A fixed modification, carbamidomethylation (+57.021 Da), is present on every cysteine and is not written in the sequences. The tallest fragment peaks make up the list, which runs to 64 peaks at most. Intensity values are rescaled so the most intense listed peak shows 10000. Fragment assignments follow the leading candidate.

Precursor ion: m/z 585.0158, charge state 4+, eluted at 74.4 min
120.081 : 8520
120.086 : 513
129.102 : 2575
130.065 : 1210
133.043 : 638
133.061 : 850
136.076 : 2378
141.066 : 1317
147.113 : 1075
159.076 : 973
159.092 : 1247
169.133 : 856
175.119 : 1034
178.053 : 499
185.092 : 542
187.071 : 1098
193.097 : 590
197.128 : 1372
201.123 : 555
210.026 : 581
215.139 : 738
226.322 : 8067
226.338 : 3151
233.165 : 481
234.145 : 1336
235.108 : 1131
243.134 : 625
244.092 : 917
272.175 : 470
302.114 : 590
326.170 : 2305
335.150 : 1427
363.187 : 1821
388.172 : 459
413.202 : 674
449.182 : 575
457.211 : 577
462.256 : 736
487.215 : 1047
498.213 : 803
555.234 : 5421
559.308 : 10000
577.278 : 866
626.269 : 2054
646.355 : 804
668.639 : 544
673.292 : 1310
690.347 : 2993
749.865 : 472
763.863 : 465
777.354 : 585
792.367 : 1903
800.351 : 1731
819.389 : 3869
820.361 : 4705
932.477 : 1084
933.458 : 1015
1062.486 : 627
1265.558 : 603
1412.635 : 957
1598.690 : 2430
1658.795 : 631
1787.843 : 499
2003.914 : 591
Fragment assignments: [(175.12, "y(1) +R"), (335.15, "y(2) +C"), (498.21, "y(3) +Y"), (555.23, "y(4) +G"), (626.27, "y(5) +A"), (1658.80, "y(13)"), (1787.84, "y(14) +E"), (2003.91, "y(16) +SE"), (668.64, "y(16)^3"), (187.07, "b(2) +AD"), (1598.69, "b(13)"), (159.08, "a(2)"), (120.08, "F immonium"), (133.04, "C(cam) immonium"), (136.08, "Y immonium")]
Proposed peptides:
  ADFSEEYKRLDEDLAGYCR [99%]
Molecular formula: C100H149N27O36S; Precursor mass error: -1.6 ppm; Bonds covered: 10 of 18; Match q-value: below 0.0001; Organism: Rattus norvegicus; Neutral mass: 2336.034 Da; Residues the ladder does not order: A1-D2, S4-E5, Y7-D13
Looks chimeric with: DQKDWFIEMPVESK, 3+, precursor 584.61. Ions: y(1) 147.11, y(2) 234.15, b(2) 244.09, y(3) 363.19, y(4) 462.26, b(4) 487.22, y(5) 559.31, b(5) 673.29, y(6) 690.35, y(7) 819.39, b(6) 820.36, y(8) 932.48, b(8) 1062.49

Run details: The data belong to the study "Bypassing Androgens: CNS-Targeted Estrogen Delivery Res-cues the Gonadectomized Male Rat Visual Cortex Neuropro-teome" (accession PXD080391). In terms of species, the sample is from Rattus norvegicus. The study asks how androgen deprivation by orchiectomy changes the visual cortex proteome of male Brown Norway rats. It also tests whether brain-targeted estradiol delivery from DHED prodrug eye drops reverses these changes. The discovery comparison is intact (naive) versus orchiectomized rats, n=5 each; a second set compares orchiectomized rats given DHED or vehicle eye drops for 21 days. Conditions of this sample: strain: Brown Norway; material: visual cortex. Digest: trypsin. Instrument for these spectra: Orbitrap Exploris 480.